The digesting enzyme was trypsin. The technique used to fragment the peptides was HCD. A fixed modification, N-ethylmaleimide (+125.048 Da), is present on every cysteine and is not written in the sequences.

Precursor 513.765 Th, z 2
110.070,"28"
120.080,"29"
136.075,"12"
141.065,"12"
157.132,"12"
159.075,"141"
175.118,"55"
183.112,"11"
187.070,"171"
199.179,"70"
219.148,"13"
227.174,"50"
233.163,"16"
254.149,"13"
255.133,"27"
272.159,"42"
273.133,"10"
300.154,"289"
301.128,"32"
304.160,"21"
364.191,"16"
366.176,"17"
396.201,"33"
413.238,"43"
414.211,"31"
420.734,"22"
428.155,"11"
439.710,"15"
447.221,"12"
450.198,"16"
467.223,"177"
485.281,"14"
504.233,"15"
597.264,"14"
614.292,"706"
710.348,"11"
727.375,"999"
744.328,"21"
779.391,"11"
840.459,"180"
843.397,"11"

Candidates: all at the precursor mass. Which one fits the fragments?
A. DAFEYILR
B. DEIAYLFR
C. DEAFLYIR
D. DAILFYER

Which one? D, DAILFYER. b and y ions matched in the spectrum: 4 for A, 1 for B, 1 for C and 11 for D.

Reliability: 0.99
Peak labels: 120.08 immonium F; 136.08 immonium Y; 159.08 a2; 175.12 y1; 187.07 b2; 199.18 internal IL-CO; 227.17 internal IL; 272.16 a3; 300.15 b3; 304.16 y2; 364.19 y5^2; 413.24 b4; 420.73 y6^2; 450.20 y3-NH3; 467.22 y3; 597.26 y4-NH3; 614.29 y4; 710.35 y5-NH3; 727.38 y5; 840.46 y6